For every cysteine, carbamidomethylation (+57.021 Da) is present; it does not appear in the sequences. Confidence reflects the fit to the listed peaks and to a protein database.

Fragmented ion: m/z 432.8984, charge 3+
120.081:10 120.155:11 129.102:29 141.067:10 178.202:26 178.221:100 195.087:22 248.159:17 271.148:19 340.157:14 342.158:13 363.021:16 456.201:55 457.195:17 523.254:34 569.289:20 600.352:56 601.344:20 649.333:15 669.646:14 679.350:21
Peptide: GHFNIQPNK[GG]K - 0.95
Modified residues: a diglycine remnant of ubiquitin on K9
Molecular formula: C57H89N19O16
Protein: NADH-cytochrome b5 reductase 1 (CYB5R1, Q9UHQ9)
Observed mass: 1295.673 Da
Annotated peaks:
- y4, 600.35
- b4, 456.20
- y1-H2O, 129.10
- b2, 195.09
- b5, 569.29
- b3, 342.16
- imm F, 120.08

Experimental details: Species sampled: Homo sapiens. The sample: strain: HEK293T; material: cells; genotype: mysterin RING finger mutant (H4014N) overexpression; extract: K-ε-GG ubiquitin remnant peptide enrichment. Protein digestion was performed with trypsin. How were the spectra acquired? On Orbitrap Fusion Lumos, using HCD.